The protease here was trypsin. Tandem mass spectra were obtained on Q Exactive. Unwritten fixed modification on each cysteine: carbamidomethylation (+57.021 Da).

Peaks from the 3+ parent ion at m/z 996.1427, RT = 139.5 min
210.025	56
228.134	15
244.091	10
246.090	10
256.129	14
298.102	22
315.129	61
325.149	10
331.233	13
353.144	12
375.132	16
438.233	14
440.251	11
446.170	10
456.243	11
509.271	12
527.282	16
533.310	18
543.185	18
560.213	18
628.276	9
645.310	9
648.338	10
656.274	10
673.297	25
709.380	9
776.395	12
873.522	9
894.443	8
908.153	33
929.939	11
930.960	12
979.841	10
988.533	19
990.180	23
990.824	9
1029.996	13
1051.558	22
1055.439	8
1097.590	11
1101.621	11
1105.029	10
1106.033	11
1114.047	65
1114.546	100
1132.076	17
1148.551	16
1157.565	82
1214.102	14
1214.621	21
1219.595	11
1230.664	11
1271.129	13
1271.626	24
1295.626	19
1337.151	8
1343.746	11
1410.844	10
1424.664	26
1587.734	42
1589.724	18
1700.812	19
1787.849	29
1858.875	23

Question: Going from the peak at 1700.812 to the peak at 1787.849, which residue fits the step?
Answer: Gap: 87.037 | Match: serine (S) | Residue mass: 87.032

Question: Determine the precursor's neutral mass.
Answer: It comes to 2985.406 Da, via (m/z − 1.00728) × 3.

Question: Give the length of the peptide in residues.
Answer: Residue count: 27.

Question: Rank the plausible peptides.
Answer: ANEMNISPASLASLYEEDFKQDMAALK (high)

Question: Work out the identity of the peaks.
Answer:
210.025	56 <none>
228.134	15 <int NI>
244.091	10 <int NE>
246.090	10 <int MN>
256.129	14 <int SPA>
298.102	22 <b3-17>
315.129	61 <b3>
325.149	10 <none>
331.233	13 <y3>
353.144	12 <none>
375.132	16 <int NEM>
438.233	14 <none>
440.251	11 <int PASLA>
446.170	10 <b4>
456.243	11 <none>
509.271	12 <none>
527.282	16 <int PASLAS>
533.310	18 <y5>
543.185	18 <b5-17>
560.213	18 <b5>
628.276	9 <none>
645.310	9 <none>
648.338	10 <y6>
656.274	10 <b6-17>
673.297	25 <b6>
709.380	9 <none>
776.395	12 <y7>
873.522	9 <none>
894.443	8 <none>
908.153	33 <none>
929.939	11 <y16^2>
930.960	12 <none>
979.841	10 <none>
988.533	19 <none>
990.180	23 <none>
990.824	9 <none>
1029.996	13 <y18^2>
1051.558	22 <y9>
1055.439	8 <none>
1097.590	11 <none>
1101.621	11 <none>
1105.029	10 <none>
1106.033	11 <none>
1114.047	65 <y20^2>
1114.546	100 <y20^2+i>
1132.076	17 <none>
1148.551	16 <y21-18^2>
1157.565	82 <y21^2>
1214.102	14 <y22^2>
1214.621	21 <none>
1219.595	11 <none>
1230.664	11 <none>
1271.129	13 <y23^2>
1271.626	24 <y23^2+i>
1295.626	19 <y11>
1337.151	8 <none>
1343.746	11 <none>
1410.844	10 <none>
1424.664	26 <y12>
1587.734	42 <y13>
1589.724	18 <none>
1700.812	19 <y14>
1787.849	29 <y15>
1858.875	23 <y16>

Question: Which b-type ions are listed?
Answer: b3, b4, b5 and b6.

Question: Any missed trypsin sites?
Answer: 1 missed: after K20.

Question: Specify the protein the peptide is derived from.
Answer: Probable cysteine--tRNA ligase, mitochondrial (CARS2, Q9HA77, Homo sapiens), residues 129 to 155.

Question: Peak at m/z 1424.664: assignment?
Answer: m/z: 1424.664 | Ion: y12 | Description: the last 12 residues (EEDFKQDMAALK), charge 1+